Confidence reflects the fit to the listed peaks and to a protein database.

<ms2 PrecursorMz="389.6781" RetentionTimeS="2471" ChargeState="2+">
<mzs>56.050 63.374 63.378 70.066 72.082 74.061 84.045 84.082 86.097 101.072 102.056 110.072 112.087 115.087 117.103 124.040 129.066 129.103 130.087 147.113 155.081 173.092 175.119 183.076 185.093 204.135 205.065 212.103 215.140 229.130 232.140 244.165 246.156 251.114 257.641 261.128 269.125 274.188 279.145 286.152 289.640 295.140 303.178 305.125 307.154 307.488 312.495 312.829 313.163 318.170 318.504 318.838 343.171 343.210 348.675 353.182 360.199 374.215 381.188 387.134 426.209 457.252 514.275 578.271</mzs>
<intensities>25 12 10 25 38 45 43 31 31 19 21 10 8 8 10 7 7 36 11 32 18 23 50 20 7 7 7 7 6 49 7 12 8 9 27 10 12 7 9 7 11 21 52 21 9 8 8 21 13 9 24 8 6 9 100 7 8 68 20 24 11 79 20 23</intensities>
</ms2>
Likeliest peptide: EAGM(+15.99)AGAR (secure, 99%)
Mods: oxidation on M4
Calculated monoisotopic mass: 777.3439 Da
Precursor mass error: -2.9 ppm
Backbone bonds with an ion: 6 of 7
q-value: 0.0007
Order taken from the database: E1-A2
Matched peaks:
84.045: imm E-H2O
102.056: a_1
112.087: imm R-NH3
173.092: a_2
175.119: y_1
183.076: b_2-H2O
229.130: y_2-NH3
246.156: y_2
257.641: y_6-CH4SO++
261.128: y_5++
286.152: y_3-NH3
289.640: y_6++
303.178: y_3
374.215: y_4
387.134: b_4-H2O
457.252: y_5-CH4SO
514.275: y_6-CH4SO
578.271: y_6

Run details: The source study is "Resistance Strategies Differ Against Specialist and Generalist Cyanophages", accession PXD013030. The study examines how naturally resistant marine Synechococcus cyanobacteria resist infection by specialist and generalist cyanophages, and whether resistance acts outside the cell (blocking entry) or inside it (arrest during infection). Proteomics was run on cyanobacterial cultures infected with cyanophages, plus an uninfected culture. Enzyme: trypsin. How were the spectra acquired? On Q Exactive, using HCD.